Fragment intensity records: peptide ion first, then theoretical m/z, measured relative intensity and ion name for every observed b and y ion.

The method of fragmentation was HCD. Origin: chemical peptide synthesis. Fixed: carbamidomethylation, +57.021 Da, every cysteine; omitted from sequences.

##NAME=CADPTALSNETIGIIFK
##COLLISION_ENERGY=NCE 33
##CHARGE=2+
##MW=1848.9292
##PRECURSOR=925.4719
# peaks
147.113  193 (y1)
232.075  459 (b2)
294.181  408 (y2)
347.102  1000 (b3)
407.265  332 (y3)
520.349  69 (y4)
545.202  43 (b5)
577.371  414 (y5)
616.240  255 (b6)
690.455  134 (y6)
729.324  140 (b7)
752.424  138 (y14++)
791.503  204 (y7)
816.356  30 (b8)
920.545  97 (y8)
1034.588  205 (y9)
1121.620  792 (y10)
1234.704  466 (y11)
1305.741  316 (y12)
1406.789  151 (y13)
1503.842  412 (y14)
1618.869  79 (y15)

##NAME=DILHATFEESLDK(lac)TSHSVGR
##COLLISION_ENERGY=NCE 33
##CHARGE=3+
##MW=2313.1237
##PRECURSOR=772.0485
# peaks
175.119  779 (y1)
229.118  1000 (b2)
232.140  618 (y2)
240.134  149 (b4++)
278.154  215 (y5++)
321.670  141 (y6++)
326.177  139 (b6++)
331.209  269 (y3)
418.241  560 (y4)
472.251  263 (y8++)
479.261  603 (b4)
529.765  243 (y9++)
550.298  436 (b5)
555.300  550 (y5)
586.307  134 (y10++)
629.823  243 (y11++)
642.332  650 (y6)
694.344  209 (y12++)
743.379  958 (y7)
758.866  175 (y13++)
832.400  191 (y14++)
882.924  627 (y15++)
918.442  609 (y16++)
927.457  283 (b8)
943.496  616 (y8)
986.972  571 (y17++)
1056.500  479 (b9)
1058.522  943 (y9)
1143.532  259 (b10)
1258.639  420 (y11)
1371.643  328 (b12)
1387.681  269 (y12)

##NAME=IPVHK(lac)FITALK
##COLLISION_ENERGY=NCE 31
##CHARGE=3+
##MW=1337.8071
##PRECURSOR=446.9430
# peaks
147.113  834 (y1)
211.144  134 (b2)
260.197  178 (y2)
331.234  161 (y3)
397.732  70 (b6++)
432.282  259 (y4)
446.779  625 (y7++)
515.308  562 (y8++)
545.366  186 (y5)
564.842  37 (y9++)
613.369  1000 (y10++)
692.434  195 (y6)
794.456  27 (b6)
892.550  162 (y7)
1008.588  30 (b8)
1029.609  45 (y8)
1079.625  14 (b9)
1128.678  18 (y9)

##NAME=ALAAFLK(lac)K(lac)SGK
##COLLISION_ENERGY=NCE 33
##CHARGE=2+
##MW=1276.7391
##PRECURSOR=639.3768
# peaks
147.113  82 (y1)
185.128  1000 (b2)
204.134  134 (y2)
256.166  779 (b3)
291.166  285 (y3)
327.203  181 (b4)
346.203  12 (y5++)
402.745  63 (y6++)
474.271  82 (b5)
476.279  173 (y7++)
491.282  600 (y4)
511.798  21 (y8++)
547.316  15 (y9++)
587.355  18 (b6)
691.398  827 (y5)
787.471  22 (b7)
804.483  846 (y6)
951.551  932 (y7)
1022.588  708 (y8)
1093.625  843 (y9)
1206.709  10 (y10)

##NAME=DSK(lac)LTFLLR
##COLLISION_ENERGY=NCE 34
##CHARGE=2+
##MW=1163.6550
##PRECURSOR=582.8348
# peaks
175.119  276 (y1)
203.066  42 (b2)
288.203  104 (y2)
401.287  99 (y3)
403.182  404 (b3)
481.805  41 (y7++)
516.266  24 (b4)
548.355  272 (y4)
649.403  998 (y5)
762.487  1000 (y6)
962.603  174 (y7)

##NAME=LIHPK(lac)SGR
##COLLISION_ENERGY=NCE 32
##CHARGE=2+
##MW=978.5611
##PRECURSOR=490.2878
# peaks
175.119  81 (y1)
227.175  30 (b2)
260.148  1 (y4++)
308.674  192 (y5++)
319.172  39 (y3)
364.234  365 (b3)
377.204  705 (y6++)
433.746  67 (y7++)
461.287  4 (b4)
519.289  38 (y4)
616.341  1000 (y5)
753.400  226 (y6)
805.457  13 (b7)
866.484  6 (y7)

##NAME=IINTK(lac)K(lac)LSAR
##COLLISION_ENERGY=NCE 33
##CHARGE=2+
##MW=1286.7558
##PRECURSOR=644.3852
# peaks
175.119  208 (y1)
227.175  167 (b2)
246.156  91 (y2)
333.188  178 (y3)
341.218  66 (b3)
423.756  26 (y6++)
442.266  8 (b4)
446.272  173 (y4)
474.280  52 (y7++)
531.301  183 (y8++)
587.843  12 (y9++)
646.388  333 (y5)
846.504  255 (y6)
947.552  313 (y7)
1061.595  1000 (y8)
1174.679  82 (y9)

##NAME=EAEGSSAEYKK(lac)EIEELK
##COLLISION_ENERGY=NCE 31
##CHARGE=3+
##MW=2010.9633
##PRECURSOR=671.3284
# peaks
147.113  1000 (y1)
201.087  238 (b2)
260.197  665 (y2)
316.187  27 (y5++)
518.282  168 (y4)
544.814  149 (y8++)
626.345  457 (y9++)
631.366  73 (y5)
690.866  91 (y10++)
726.385  234 (y11++)
760.409  114 (y6)
769.901  362 (y12++)
813.417  146 (y13++)
841.928  334 (y14++)
906.449  201 (y15++)
933.436  27 (b16++)
941.968  17 (y16++)
960.525  200 (y7)
1088.620  61 (y8)
1380.726  66 (y10)

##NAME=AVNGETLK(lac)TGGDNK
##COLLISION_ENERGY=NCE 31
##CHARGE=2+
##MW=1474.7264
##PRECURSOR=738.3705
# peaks
147.113  321 (y1)
171.113  851 (b2)
261.156  224 (y2)
285.156  210 (b3)
342.177  669 (b4)
471.220  19 (b5)
490.226  282 (y5)
591.273  1000 (y6)
608.296  18 (b12++)
791.389  407 (y7)
885.468  38 (b8)
904.473  513 (y8)
1005.521  663 (y9)
1134.564  158 (y10)
1191.585  454 (y11)
1404.697  60 (y13)

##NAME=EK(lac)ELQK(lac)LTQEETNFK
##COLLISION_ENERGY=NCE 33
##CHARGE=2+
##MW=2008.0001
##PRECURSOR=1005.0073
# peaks
147.113  194 (y1)
294.181  302 (y2)
330.166  697 (b2)
408.224  307 (y3)
459.209  689 (b3)
509.272  486 (y4)
555.277  136 (y9++)
572.293  108 (b4)
638.314  336 (y5)
655.335  39 (y10++)
700.351  46 (b5)
767.357  319 (y6)
895.416  222 (y7)
900.467  76 (b6)
996.463  1000 (y8)
1109.547  738 (y9)
1309.663  533 (y10)
1437.722  187 (y11)
1550.806  175 (y12)
1679.849  70 (y13)

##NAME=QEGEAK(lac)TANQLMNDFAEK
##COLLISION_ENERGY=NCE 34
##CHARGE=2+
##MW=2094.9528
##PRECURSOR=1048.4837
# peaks
147.113  467 (y1)
258.108  1000 (b2)
276.155  181 (y2)
315.130  180 (b3)
347.193  530 (y3)
444.173  315 (b4)
494.261  604 (y4)
609.288  380 (y5)
723.331  792 (y6)
854.371  614 (y7)
967.455  562 (y8)
1209.557  477 (y10)
1280.594  624 (y11)
1381.642  868 (y12)
1581.758  358 (y13)

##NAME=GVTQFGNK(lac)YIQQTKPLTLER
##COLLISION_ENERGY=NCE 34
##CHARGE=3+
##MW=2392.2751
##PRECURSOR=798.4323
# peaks
157.097  260 (b2)
175.119  323 (y1)
258.145  130 (b3)
304.162  57 (y2)
417.246  91 (y3)
428.766  26 (y7++)
518.293  97 (y4)
533.272  31 (b5)
607.349  83 (y10++)
663.891  111 (y11++)
728.430  1000 (y6)
745.422  195 (y12++)
845.480  118 (y13++)
856.525  232 (y7)
902.502  77 (y14++)
931.013  344 (y15++)
957.573  321 (y8)
1004.547  238 (y16++)
1068.576  61 (y17++)
1085.631  340 (y9)
1213.690  416 (y10)
1326.774  274 (y11)
1489.837  142 (y12)

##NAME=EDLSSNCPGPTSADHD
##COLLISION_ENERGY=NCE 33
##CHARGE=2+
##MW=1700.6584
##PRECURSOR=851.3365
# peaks
245.077  344 (b2)
271.104  145 (y2)
358.161  92 (b3)
386.131  89 (y3)
400.164  38 (y8++)
457.168  54 (y4)
544.200  129 (y5)
646.268  33 (b6)
742.300  237 (y7)
799.322  180 (y8)
806.299  32 (b7)
896.374  1000 (y9)
1056.405  137 (y10)
1057.426  65 (b10)
1170.448  152 (y11)
1257.480  157 (y12)
1344.512  132 (y13)